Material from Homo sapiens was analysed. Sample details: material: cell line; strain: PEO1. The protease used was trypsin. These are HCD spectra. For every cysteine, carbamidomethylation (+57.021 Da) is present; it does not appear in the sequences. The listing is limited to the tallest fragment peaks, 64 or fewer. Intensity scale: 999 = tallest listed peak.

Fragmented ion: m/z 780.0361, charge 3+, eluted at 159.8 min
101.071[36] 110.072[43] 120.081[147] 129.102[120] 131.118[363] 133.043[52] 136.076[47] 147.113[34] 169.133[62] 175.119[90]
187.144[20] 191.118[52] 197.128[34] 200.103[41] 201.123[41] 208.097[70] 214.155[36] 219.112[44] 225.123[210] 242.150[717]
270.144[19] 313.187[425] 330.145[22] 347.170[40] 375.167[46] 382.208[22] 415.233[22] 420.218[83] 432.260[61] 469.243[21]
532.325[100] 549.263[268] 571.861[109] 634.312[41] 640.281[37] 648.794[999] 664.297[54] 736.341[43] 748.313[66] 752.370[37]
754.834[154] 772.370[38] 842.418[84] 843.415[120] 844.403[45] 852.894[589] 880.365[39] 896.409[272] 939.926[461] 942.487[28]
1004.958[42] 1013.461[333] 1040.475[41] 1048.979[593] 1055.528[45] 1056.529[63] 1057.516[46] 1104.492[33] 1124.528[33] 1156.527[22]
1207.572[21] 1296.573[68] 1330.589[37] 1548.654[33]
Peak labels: 175.119: y1 +R, 420.218: y4 +SSA, 549.263: y5 +E, 880.365: y8 +SED, 1296.573: y11 +PYR, 648.794: y11(2+), 754.834: y13(2+) +PD, 852.894: y15(2+) +PV, 896.409: y16(2+) +S, 939.926: y17(2+) +S, 1013.461: y18(2+) +F, 1048.979: y19(2+) +A, 242.150: b2 +LQ, 313.187: b3 +A, 640.281: y11-NH3(2+), 1104.492: y20-NH3(2+), 225.123: b2-NH3, 214.155: a2, 169.133: internal PV-CO, 191.118: internal AF-CO, 197.128: internal PV, 200.103: internal QA, 219.112: internal AF, 347.170: internal QAF, 101.071: Imm-Q, 120.081: Imm-F, 136.076: Imm-Y
Rank 1: LQAFSSPVPDPYRSEDESSAR [confident]
Modified residues: none
Elemental formula: C100H152N28O37
Monoisotopic mass: 2337.0873 Da
Intensity explained: 74%
Source protein: Heparan-sulfate 6-O-sulfotransferase 2 (HS6ST2, Q96MM7)
Measured neutral mass: 2337.086 Da